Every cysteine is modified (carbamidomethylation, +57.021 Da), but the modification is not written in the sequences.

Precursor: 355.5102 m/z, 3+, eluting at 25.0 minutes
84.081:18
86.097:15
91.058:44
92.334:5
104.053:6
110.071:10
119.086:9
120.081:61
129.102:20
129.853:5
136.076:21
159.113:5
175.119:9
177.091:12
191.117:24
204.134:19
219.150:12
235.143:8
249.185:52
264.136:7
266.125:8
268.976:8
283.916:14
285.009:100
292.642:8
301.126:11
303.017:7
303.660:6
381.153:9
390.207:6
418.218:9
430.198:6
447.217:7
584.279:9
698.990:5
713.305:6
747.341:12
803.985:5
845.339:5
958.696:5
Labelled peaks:
84.081	imm K-NH3
110.071	imm H
120.081	imm F
129.102	y1-H2O
136.076	imm Y
191.117	a2
204.134	y2
292.642	y5++
381.153	internal HQD
447.217	y4
584.279	y5
747.341	y6
Best hit: AFVYHQDGK
Confidence: confident
PTMs: none | Molecular formula: C49H69N13O14 | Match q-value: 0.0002 | Source protein: Molybdopterin molybdenumtransferase (BATR1942_04905, A0ABM5LW08) | Residues: 359-367 | Stretches of unproven order: A1-V3, Q6-D7, G8-K9

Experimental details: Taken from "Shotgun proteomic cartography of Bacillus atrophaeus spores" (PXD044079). Sample organism: Bacillus atrophaeus ATCC 9372. Shotgun proteomics was used to catalogue the proteome of Bacillus atrophaeus spores, a biological indicator used to test decontamination procedures. Four spore protein samples were analysed. Conditions of this sample: strain: ATCC 9372; material: spores; extract: SDS-PAGE single band, trypsin digest. The digest was prepared with trypsin. The instrument used was Q Exactive HF.